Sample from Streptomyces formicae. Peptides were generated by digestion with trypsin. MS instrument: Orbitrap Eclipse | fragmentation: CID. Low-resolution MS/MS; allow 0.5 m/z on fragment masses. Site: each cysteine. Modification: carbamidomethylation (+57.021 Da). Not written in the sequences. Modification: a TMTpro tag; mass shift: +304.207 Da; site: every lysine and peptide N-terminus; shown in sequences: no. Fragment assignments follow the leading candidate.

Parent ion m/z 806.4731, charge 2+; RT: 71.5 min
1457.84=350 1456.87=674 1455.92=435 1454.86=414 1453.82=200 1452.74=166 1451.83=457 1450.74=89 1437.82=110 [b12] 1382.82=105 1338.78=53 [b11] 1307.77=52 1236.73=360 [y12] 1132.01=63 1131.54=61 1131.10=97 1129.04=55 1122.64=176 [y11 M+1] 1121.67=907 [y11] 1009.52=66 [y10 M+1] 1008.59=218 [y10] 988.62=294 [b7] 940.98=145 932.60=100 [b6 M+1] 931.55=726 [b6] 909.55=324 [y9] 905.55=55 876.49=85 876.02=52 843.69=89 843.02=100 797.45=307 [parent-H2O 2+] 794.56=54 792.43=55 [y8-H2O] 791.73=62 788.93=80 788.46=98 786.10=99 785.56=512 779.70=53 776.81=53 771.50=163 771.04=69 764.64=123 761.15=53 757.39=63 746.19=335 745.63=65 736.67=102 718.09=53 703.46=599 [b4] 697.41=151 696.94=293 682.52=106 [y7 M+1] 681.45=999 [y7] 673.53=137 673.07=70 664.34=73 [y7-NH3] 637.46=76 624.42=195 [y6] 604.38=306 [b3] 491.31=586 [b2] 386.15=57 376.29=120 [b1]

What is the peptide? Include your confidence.
ADLVVEGPPGVVR
Probability correct: 0.99
Not ruled out: none

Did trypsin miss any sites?
No site was missed.

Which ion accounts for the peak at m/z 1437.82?
Peak m/z 1437.82 -> b12: the first 12 residues (ADLVVEGPPGVV), charge 1+.

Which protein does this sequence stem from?
Trehalose 6-phosphate phosphatase (KY5_3677c, A0A291QB58), residues 265 to 277.